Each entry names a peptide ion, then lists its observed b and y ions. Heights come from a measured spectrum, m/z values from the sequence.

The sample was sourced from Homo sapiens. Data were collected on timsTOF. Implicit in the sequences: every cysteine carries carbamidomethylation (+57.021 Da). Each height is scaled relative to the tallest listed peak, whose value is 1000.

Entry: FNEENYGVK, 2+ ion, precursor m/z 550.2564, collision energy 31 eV
262.119, int 56 "b2"
303.203, int 508 "y3"
391.161, int 220 "b3"
466.266, int 159 "y4"
580.309, int 1000 "y5"
709.352, int 354 "y6"
838.394, int 590 "y7"
952.437, int 302 "y8"
953.400, int 349 "b8"

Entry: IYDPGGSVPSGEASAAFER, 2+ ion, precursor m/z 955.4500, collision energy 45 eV
392.182, int 1000 "b3"
522.267, int 104 "y4"
603.277, int 547 "b6"
680.336, int 727 "y6"
690.309, int 717 "b7"
751.373, int 500 "y7"
789.378, int 519 "b8"
880.416, int 642 "y8"
886.430, int 981 "b9"
937.437, int 472 "y9"
1024.469, int 434 "y10"
1121.522, int 490 "y11"
1220.591, int 85 "y12"
1364.644, int 208 "y14"

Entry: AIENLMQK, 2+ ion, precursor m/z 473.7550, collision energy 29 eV
275.171, int 355 "y2"
406.212, int 505 "y3"
428.214, int 521 "b4"
519.296, int 204 "y4"
633.339, int 344 "y5"
762.381, int 1000 "y6"

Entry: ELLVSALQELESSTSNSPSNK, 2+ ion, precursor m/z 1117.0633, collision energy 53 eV
243.134, int 897 "b2"
356.218, int 1000 "b3"
445.241, int 590 "y4"
455.286, int 171 "b4"
613.356, int 479 "b6"
646.315, int 727 "y6"
726.440, int 581 "b7"
834.395, int 265 "y8"
854.498, int 188 "b8"
921.427, int 385 "y9"
983.541, int 436 "b9"
1008.459, int 607 "y10"
1096.625, int 179 "b10"
1137.502, int 598 "y11"
1507.687, int 581 "y14"
1620.771, int 214 "y15"

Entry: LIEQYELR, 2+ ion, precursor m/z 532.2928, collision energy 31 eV
288.203, int 204 "y2"
356.218, int 137 "b3"
417.246, int 204 "y3"
484.277, int 65 "b4"
580.309, int 88 "y4"
708.367, int 357 "y5"
837.410, int 1000 "y6"
950.494, int 256 "y7"

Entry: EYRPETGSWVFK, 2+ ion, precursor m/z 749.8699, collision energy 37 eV
294.181, int 486 "y2"
393.250, int 329 "y3"
449.214, int 685 "b3"
546.267, int 267 "b4"
579.329, int 349 "y4"
675.310, int 390 "b5"
723.382, int 192 "y6"
776.357, int 349 "b6"
824.430, int 315 "y7"
833.379, int 390 "b7"
920.411, int 1000 "b8"
1050.526, int 370 "y9"
1106.490, int 521 "b9"
1205.559, int 644 "b10"
1352.627, int 308 "b11"

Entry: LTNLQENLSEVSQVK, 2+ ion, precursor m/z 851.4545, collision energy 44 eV
329.182, int 724 "b3"
442.266, int 460 "b4"
461.272, int 379 "y4"
560.340, int 471 "y5"
570.325, int 126 "b5"
689.383, int 701 "y6"
699.367, int 839 "b6"
776.415, int 644 "y7"
813.410, int 448 "b7"
889.499, int 1000 "y8"
926.494, int 655 "b8"
1003.542, int 333 "y9"
1013.526, int 494 "b9"
1132.584, int 632 "y10"
1142.569, int 621 "b10"
1260.643, int 230 "y11"
1373.727, int 264 "y12"
1487.770, int 103 "y13"

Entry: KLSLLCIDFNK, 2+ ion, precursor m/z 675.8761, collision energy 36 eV
329.218, int 344 "b3"
408.224, int 929 "y3"
523.251, int 1000 "y4"
555.386, int 444 "b5"
636.335, int 374 "y5"
715.417, int 909 "b6"
796.366, int 515 "y6"
909.450, int 465 "y7"
943.528, int 828 "b8"
1022.534, int 495 "y8"
1090.597, int 333 "b9"
1109.566, int 495 "y9"
1204.639, int 384 "b10"
1222.650, int 242 "y10"

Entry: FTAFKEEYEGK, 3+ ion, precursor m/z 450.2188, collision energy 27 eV
249.123, int 438 "b2"
320.160, int 353 "b3"
333.177, int 385 "y3"
441.714, int 572 "y7^2"
496.240, int 428 "y4"
515.248, int 529 "y8^2"
550.767, int 1000 "y9^2"
601.290, int 524 "y10^2"
625.283, int 278 "y5"
754.325, int 792 "y6"
882.420, int 519 "y7"
1029.489, int 471 "y8"

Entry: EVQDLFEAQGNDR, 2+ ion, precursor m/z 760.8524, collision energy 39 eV
461.210, int 1000 "y4"
472.204, int 395 "b4"
585.288, int 760 "b5"
660.306, int 946 "y6"
789.349, int 977 "y7"
936.417, int 465 "y8"
1164.528, int 574 "y10"